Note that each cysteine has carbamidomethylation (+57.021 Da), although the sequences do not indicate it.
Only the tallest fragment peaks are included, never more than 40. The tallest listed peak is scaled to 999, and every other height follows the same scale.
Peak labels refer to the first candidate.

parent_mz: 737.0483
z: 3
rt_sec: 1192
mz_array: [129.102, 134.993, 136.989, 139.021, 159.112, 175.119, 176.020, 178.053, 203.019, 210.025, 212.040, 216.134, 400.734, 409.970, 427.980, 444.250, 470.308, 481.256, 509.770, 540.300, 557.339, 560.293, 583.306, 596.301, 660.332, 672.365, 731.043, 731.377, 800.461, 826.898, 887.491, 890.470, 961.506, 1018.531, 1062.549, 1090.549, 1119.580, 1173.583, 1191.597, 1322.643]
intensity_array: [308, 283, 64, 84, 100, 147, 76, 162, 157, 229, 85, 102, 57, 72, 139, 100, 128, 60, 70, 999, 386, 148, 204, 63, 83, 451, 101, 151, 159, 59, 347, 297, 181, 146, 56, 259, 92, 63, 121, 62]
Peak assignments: 175.119 (y1+); 470.308 (y4+); 557.339 (y5+); 672.365 (y6+); 800.461 (y7+); 400.734 (y7++); 887.491 (y8+); 444.250 (y8++); 1018.531 (y9+); 509.770 (y9++); 1119.580 (y10+); 560.293 (y10++); 660.332 (y12++); 890.470 (b8+); 961.506 (b9+); 481.256 (b9++); 1090.549 (b10+); 1191.597 (b11+); 596.301 (b11++); 1322.643 (b12+); 826.898 (b15++); 1173.583 (b11-H2O+); 1062.549 (a10+); 731.043 (prec-H2O+++); 731.377 (prec-NH3+++); 216.134 (int. SK)
Putative peptide: SALRVTFDAETMSKDSPVVR, probability 99%
Chemical formula: C94H157N27O32S
Mass error: +1.0 ppm
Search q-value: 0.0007
From protein: Telomerase-binding protein EST1A (Smg6, P61406)
Protein positions: 347-366
Species: Mus musculus
Order taken from the database: S1-D8, P17-V19

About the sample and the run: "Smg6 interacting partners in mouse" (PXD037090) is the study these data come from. The biological source of the sample is Mus musculus. Peptides were generated by digestion with trypsin. Peptides were fragmented with HCD and the spectra were recorded on LTQ Orbitrap Elite.